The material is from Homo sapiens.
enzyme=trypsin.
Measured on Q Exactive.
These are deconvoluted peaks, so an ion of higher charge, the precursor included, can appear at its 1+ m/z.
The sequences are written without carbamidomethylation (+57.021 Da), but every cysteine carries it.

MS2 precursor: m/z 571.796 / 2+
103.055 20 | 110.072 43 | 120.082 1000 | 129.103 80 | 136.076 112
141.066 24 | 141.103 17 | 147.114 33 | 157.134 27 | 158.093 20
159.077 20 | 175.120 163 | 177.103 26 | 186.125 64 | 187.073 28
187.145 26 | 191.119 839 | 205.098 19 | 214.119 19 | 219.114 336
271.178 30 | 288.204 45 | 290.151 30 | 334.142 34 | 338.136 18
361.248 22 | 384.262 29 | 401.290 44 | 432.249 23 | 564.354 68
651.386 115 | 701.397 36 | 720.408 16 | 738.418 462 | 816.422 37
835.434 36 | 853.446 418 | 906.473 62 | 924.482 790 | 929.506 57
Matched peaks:
ion	m/z
y1 +R	175.120
y2 +L	288.204
y3 +L	401.290
y4 +Y	564.354
y5 +S	651.386
y6 +S	738.418
y7 +D	853.446
y8 +A	924.482
b2 +AF	219.114
b3 +A	290.151
y1-NH3	158.093
y2-NH3	271.178
y3-NH3	384.262
y6-H2O	720.408
y7-H2O	835.434
y8-H2O	906.473
a2	191.119
internal AD-CO	159.077
internal AD	187.073
internal FAD	334.142
internal SSY	338.136
imm F	120.082
imm Y	136.076
Best candidate: AFADSSYLLR (confidence 0.99)
Mods: none
Formula: C52H79N13O16
Calculated monoisotopic mass: 1141.5768 Da
Matched intensity: 89%
Cleavages seen: 8 of 9
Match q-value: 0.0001
Species: Homo sapiens
Neutral mass: 1141.577 Da
Residues whose order the peaks leave open: A1-F2